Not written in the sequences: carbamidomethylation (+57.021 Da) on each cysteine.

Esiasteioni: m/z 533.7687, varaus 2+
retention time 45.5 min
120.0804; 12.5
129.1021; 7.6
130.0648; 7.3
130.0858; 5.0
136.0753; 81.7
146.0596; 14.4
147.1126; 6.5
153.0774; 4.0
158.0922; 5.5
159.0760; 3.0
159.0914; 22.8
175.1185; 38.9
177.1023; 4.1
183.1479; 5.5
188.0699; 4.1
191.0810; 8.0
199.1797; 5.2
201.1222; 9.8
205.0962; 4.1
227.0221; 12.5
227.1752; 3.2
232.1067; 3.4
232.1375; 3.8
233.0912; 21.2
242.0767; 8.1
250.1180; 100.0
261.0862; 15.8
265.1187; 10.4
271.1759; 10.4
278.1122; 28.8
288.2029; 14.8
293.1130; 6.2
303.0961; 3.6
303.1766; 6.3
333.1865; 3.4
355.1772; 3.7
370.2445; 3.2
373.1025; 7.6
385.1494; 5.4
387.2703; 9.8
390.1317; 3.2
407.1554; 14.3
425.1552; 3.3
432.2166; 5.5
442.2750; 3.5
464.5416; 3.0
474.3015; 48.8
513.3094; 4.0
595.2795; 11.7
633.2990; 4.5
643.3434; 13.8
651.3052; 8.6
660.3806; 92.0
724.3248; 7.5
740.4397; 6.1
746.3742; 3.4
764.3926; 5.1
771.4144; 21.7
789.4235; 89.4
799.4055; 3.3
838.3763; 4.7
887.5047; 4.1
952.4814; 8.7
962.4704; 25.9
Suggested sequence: NYEWSVIR [99%]
PTMs: none
Chemical formula: C49H71N13O14
Theoretical neutral mass: 1065.5243 Da
Error: -1.4 ppm
Share of listed intensity explained: 68%
Cleavages seen: 7 of 7
Source protein: Paternally-expressed gene 3 protein (PEG3, Q9GZU2)
Location: 1001-1008
Precursor neutral mass: 1065.523 Da
Order not shown by the fragments: none
Fragment ions: 136.0753 (imm. Y), 158.0922 (y1-NH3), 159.0914 (imm. W), 175.1185 (y1), 250.1180 (a2), 261.0862 (b2-NH3), 265.1187 (internal YE-CO), 271.1759 (y2-NH3), 278.1122 (b2), 288.2029 (y2), 293.1130 (internal YE), 370.2445 (y3-NH3), 387.2703 (y3), 390.1317 (b3-NH3), 407.1554 (b3), 474.3015 (y4), 660.3806 (y5), 771.4144 (y6-H2O), 789.4235 (y6), 952.4814 (y7)
Probably co-isolated: EALHEALLEYEAGR (3+), giving 232.1375 (y2), 303.1766 (y3), 432.2166 (y4), 595.2795 (y5), 651.3052 (b6), 724.3248 (y6), 764.3926 (b7)

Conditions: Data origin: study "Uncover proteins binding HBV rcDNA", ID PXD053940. The specimen is from Homo sapiens. Sample details: strain: HepG2-NTCP-K7; material: cell extract; time: 5 min; extract: streptavidin bead pull-down, urea elution. Cleavage enzyme: trypsin. MS instrument: Orbitrap Exploris 480 | fragmentation: HCD.